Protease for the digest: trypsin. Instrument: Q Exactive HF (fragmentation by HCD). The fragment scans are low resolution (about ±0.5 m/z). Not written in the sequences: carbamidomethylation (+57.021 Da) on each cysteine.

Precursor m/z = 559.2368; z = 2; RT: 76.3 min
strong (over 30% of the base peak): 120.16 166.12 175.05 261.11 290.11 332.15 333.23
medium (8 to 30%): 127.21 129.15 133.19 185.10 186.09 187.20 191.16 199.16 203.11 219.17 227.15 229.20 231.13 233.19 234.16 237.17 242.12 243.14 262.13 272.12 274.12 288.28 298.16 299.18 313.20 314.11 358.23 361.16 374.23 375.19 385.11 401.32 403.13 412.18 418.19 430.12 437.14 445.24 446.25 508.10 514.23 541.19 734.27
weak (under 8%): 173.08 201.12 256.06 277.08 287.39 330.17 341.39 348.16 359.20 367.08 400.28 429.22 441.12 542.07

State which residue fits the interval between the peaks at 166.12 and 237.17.
A difference of 71.05 is observed; it matches alanine (A), residue mass 71.04.

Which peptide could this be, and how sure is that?
AMELCEFAF
Estimated probability: 99%

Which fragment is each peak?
{"166.12": "y1", "237.17": "y2", "203.11": "b2", "332.15": "b3", "445.24": "b4", "734.27": "b6", "219.17": "y2-H2O", "185.10": "b2-H2O", "314.11": "b3-H2O", "175.05": "a2", "120.16": "imm(F)"}

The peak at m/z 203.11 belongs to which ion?
The ion b2 accounts for m/z 203.11: the first 2 residues (AM), charge 1+.